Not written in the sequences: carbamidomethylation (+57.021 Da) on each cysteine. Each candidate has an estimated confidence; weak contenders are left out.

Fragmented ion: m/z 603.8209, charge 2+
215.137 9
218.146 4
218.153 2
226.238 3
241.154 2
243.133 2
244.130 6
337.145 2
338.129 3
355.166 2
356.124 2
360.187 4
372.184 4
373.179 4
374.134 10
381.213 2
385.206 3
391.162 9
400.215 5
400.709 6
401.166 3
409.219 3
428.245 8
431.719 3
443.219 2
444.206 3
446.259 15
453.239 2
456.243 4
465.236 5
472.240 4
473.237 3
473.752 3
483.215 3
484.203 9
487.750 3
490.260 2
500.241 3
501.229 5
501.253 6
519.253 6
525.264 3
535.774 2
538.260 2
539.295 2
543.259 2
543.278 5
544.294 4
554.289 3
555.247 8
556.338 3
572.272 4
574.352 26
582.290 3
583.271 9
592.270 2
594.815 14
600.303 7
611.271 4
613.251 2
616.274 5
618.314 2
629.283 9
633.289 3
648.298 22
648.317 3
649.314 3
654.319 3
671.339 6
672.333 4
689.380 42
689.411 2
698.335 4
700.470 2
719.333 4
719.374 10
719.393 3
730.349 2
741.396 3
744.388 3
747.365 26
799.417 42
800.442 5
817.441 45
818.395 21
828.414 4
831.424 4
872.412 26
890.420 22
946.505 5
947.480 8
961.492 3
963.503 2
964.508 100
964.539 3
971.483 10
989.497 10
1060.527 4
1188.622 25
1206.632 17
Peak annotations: 964.508 = y8, 817.441 = y7, 799.417 = y7-H2O, 689.380 = y6, 872.412 = b7-H2O, 574.352 = y5, 890.420 = b7, 1206.632 = prec, 446.259 = y4, 594.815 = prec-H2O++, 971.483 = b8-H2O, 989.497 = b8, 215.137 = a2, 391.162 = internal FQD, 428.245 = y4-H2O, 947.480 = y8-NH3, 244.130 = internal DK, 400.709 = y7-NH3++, 519.253 = internal FQDK, 400.215 = y7-H2O++, 946.505 = y8-H2O, 501.229 = b4-NH3, 472.240 = internal DKEV, 1060.527 = b9, 372.184 = b6-H2O++, 961.492 = a8, 473.752 = y8-H2O++, 500.241 = b4-H2O, 633.289 = b5, 556.338 = y5-H2O, 409.219 = y7++, 539.295 = y9++, 218.153 = y2, 243.133 = b2
Proposed sequence: EIFQDKEVAK (secure)
PTMs: none; Calculated monoisotopic mass: 1205.6292 Da; Intensity explained: 59%; Bonds covered: 9 of 9; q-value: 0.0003; From protein: Complement C3 (LOC115177199, A0A674DTC4); Protein positions: 165-174; Measured neutral mass: 1205.627 Da; Residues whose order the peaks leave open: none

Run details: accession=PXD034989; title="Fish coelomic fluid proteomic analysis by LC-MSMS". Protein cleavage by trypsin. Instrument: timsTOF Pro.